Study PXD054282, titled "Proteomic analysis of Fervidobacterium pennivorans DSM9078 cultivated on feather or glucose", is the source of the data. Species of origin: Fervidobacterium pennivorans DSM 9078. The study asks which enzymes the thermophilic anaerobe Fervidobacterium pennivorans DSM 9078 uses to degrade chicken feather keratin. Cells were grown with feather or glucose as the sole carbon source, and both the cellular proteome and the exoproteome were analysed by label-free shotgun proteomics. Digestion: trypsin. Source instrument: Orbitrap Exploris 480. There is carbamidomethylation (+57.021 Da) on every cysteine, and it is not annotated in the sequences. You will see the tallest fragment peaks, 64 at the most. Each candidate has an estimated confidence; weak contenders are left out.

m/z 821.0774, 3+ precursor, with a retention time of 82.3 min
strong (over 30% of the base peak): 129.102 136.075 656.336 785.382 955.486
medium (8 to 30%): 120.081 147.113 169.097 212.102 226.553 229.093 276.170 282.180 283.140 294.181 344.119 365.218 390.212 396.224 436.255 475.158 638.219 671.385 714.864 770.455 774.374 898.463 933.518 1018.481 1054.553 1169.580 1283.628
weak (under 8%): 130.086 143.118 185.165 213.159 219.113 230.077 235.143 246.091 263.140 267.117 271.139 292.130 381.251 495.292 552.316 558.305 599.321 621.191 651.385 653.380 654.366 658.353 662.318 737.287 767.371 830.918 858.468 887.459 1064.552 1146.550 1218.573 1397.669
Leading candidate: FKNPAIVYMNNDVGLEGYAAFK [99%]
Calculated mass: 2460.2148 Da
Mass error: -1.8 ppm
Explained intensity: 82%
Annotation: 120.081 = imm. F, 129.102 = y1-H2O, 130.086 = y1-NH3, 136.075 = imm. Y, 147.113 = y1, 169.097 = internal-PA, 185.165 = internal-IV-CO, 212.102 = internal-NP, 213.159 = internal-IV, 219.113 = internal-AF, 229.093 = internal-NN, 230.077 = internal-ND, 235.143 = internal-VY-CO, 246.091 = internal-MN, 263.140 = internal-VY, 271.139 = b5-NH3²⁺, 276.170 = b2, 282.180 = internal-PAI, 283.140 = internal-NPA, 292.130 = internal-GYA, 294.181 = y2, 344.119 = internal-NND, 365.218 = y3, 381.251 = internal-PAIV, 390.212 = b3, 396.224 = internal-NPAI, 436.255 = y4, 475.158 = internal-MNND, 558.305 = b5, 599.321 = y5, 653.380 = b6-H2O, 654.366 = b6-NH3, 656.336 = y6, 671.385 = b6, 767.371 = y7-H2O, 770.455 = b7, 785.382 = y7, 898.463 = y8, 933.518 = b8, 955.486 = y9, 1054.553 = y10, 1064.552 = b9, 1169.580 = y11, 1283.628 = y12, 1397.669 = y13